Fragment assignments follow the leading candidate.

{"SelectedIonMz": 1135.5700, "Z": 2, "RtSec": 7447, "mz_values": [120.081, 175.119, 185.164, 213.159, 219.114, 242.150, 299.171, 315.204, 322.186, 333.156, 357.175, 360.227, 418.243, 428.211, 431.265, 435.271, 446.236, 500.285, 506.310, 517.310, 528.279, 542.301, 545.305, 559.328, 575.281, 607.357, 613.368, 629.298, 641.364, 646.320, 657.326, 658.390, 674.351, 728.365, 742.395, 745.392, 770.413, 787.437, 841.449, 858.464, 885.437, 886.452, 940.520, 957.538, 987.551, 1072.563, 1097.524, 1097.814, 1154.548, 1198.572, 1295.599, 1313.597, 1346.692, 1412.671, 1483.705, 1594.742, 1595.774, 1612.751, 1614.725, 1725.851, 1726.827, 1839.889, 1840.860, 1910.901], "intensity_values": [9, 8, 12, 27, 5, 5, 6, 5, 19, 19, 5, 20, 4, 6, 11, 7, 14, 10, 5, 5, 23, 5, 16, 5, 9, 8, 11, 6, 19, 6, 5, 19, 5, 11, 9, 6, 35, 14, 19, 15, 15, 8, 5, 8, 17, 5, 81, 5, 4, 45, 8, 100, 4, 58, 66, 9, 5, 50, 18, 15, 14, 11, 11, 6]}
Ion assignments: 1313.597 y11 | 1097.524 y9 | 1483.705 y13 | 1412.671 y12 | 1612.751 y14 | 1198.572 y10 | 770.413 y6 | 213.159 b2 | 528.279 b5-NH3 | 360.227 b3 | 658.390 b6 | 322.186 y2 | 641.364 b6-NH3 | 333.156 int. FAN | 841.449 b8-NH3 | 545.305 b5 | 885.437 y7 | 858.464 b8 | 1725.851 y15 | 446.236 int. FANL | 787.437 b7 | 185.164 a2 | 1839.889 y16 | 431.265 b4 | 1594.742 y14-H2O | 120.081 F immonium | 175.119 y1 | 607.357 y5 | 1295.599 y11-H2O | 957.538 b9 | 435.271 y3 | 428.211 int. ANLE | 299.171 int. ANL | 1910.901 y17 | 357.175 int. NLE | 506.310 y4 | 1072.563 b10 | 940.520 b9-NH3 | 219.114 int. FA | 517.310 a5 | 418.243 y3-NH3
Proposed peptide: LVFANLEAVDTPDDYTAIFR 0.99
Modifications: none
Formula: C104H156N24O33
Error: -0.5 ppm
Bonds covered: 17 of 19
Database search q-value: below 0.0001
Neutral mass: 2269.125 Da
Order not fixed by the main ion series: L1-V2, P12-D13

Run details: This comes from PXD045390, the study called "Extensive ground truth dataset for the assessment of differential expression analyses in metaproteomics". FASP (pure cultures, matrix 1) or S-Trap (matrices 2, 3) lysis and tryptic digestion, C18 desalting; peptides mixed at defined ratios; 1 µg on 75 cm C18 nanoLC, 140 min gradient, Orbitrap Exploris 480 DDA top15. Proteins were subjected to digestion with trypsin. The measurements used Orbitrap Exploris 480 as the mass spectrometer and HCD for fragmentation.